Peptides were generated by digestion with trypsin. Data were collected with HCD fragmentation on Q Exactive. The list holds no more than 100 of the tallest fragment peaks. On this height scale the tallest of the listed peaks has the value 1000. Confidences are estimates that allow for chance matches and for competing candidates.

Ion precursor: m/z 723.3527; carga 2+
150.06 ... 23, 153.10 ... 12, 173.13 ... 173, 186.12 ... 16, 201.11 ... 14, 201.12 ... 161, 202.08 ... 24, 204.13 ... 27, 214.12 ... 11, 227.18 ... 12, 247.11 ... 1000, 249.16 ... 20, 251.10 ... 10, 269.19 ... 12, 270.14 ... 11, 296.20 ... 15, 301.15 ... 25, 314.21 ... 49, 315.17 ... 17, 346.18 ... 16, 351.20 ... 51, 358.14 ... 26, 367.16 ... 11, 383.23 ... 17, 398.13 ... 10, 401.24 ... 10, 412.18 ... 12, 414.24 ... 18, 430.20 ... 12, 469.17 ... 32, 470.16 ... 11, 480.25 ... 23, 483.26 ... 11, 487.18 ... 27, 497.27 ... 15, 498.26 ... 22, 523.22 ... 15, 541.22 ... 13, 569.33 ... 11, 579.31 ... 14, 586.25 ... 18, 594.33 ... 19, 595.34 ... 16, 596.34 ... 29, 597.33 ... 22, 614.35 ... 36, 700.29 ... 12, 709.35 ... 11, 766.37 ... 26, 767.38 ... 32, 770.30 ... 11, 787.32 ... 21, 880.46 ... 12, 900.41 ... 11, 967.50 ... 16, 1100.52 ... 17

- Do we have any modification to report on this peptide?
  None to report.

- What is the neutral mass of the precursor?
  The value is 1444.691 Da, the product of (m/z − 1.00728) and 2.

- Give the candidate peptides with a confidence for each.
  SLLSNVEGDNAVPM, very strong

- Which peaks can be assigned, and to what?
  150.06 is y1, 247.11 is y2, 346.18 is y3, 201.12 is b2, 314.21 is b3, 401.24 is b4, 614.35 is b6, 1100.52 is b11, 296.20 is b3-H2O, 383.23 is b4-H2O, 497.27 is b5-H2O, 498.26 is b5-NH3, 596.34 is b6-H2O, 597.33 is b6-NH3, 173.13 is a2, 186.12 is internal NV-CO, 202.08 is internal SN, 214.12 is internal NV, 227.18 is internal LL, 301.15 is internal SNV, 315.17 is internal LSN, 358.14 is internal GDNA, 414.24 is internal LSNV, 430.20 is internal SNVE

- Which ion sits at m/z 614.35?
  m/z 614.35, ion b6, the first 6 residues (SLLSNV), charge 1+.